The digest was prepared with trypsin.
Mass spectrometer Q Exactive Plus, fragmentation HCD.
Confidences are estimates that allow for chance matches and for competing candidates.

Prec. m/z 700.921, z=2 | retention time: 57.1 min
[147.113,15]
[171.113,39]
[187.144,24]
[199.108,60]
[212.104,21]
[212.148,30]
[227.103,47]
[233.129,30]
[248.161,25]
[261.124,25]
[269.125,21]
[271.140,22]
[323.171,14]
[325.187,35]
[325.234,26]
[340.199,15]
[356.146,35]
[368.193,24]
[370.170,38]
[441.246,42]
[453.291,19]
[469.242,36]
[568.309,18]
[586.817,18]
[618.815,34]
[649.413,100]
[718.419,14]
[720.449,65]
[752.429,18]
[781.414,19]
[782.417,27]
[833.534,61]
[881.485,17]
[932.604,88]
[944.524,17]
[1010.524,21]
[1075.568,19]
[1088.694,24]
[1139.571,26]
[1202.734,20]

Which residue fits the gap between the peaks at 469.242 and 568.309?
A difference of 99.067 is observed; it matches valine (V), residue mass 99.068.

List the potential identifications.
TPNGVVLAPVQLGK(+8), 99%

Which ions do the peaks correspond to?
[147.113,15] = unassigned
[171.113,39] = a2+
[187.144,24] = unassigned
[199.108,60] = b2+
[212.104,21] = internal-PN
[212.148,30] = y2+
[227.103,47] = unassigned
[233.129,30] = unassigned
[248.161,25] = unassigned
[261.124,25] = unassigned
[269.125,21] = internal-PNG
[271.140,22] = internal-NGV
[323.171,14] = unassigned
[325.187,35] = internal-PVQ
[325.234,26] = y3+
[340.199,15] = unassigned
[356.146,35] = unassigned
[368.193,24] = internal-PNGV
[370.170,38] = b4+
[441.246,42] = a5+
[453.291,19] = y4+
[469.242,36] = b5+
[568.309,18] = b6+
[586.817,18] = unassigned
[618.815,34] = unassigned
[649.413,100] = y6+
[718.419,14] = unassigned
[720.449,65] = y7+
[752.429,18] = b8+
[781.414,19] = unassigned
[782.417,27] = unassigned
[833.534,61] = y8+
[881.485,17] = unassigned
[932.604,88] = y9+
[944.524,17] = unassigned
[1010.524,21] = unassigned
[1075.568,19] = unassigned
[1088.694,24] = y11+
[1139.571,26] = unassigned
[1202.734,20] = y12+

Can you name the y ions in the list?
y2, y3, y4, y6, y7, y8, y9, y11 and y12.